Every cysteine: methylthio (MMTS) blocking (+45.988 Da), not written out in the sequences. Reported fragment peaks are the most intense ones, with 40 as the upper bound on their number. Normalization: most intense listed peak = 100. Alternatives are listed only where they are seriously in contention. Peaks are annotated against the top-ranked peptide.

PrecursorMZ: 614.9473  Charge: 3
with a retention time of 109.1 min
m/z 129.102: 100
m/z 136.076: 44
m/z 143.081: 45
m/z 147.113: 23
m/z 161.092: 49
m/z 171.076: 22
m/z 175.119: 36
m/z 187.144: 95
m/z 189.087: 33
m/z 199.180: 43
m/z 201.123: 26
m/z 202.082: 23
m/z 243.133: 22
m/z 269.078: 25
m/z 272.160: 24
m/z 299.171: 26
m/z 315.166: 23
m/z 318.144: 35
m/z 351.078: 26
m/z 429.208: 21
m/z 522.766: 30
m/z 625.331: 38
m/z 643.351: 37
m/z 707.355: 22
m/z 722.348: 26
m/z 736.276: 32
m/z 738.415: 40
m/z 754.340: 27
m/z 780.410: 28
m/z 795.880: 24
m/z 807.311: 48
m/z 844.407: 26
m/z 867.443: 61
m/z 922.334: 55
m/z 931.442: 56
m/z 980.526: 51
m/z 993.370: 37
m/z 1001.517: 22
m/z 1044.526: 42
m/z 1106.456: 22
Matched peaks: y1 +R = 175.119, y6 = 707.355, y7 +H = 844.407, y8 +S = 931.442, y9 +I = 1044.526, y9^2 = 522.766, y13^2 = 754.340, b2 +ST = 189.087, y6-CH4SO = 643.351, y7-CH4SO = 780.410, y8-CH4SO = 867.443, y9-CH4SO = 980.526, y13-CH4SO^2 = 722.348, b2-H2O = 171.076, b3-H2O = 318.144, a2 = 161.092, internal NSI = 315.166, internal CNS = 351.078
Best candidate: STFCNSIISHM(ox)QTVGR (confidence 0.90)
Mods: oxidation on M11
Molecular formula: C75H123N23O25S3
Monoisotopic mass: 1841.8223 Da
Error: -1.2 ppm
Bonds covered: 7 of 15
Species: Saccharomyces cerevisiae
Precursor neutral mass: 1841.820 Da
Order not fixed by the main ion series: S1-T2, C4-I7, M11-G15

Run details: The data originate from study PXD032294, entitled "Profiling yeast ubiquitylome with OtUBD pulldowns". Species: Saccharomyces cerevisiae. Sample details: material: whole cell lysate, affinity pulldown eluate; medium: YPD; time: mid-exponential phase. Peptides were produced with trypsin as the protease. Recorded on Q Exactive.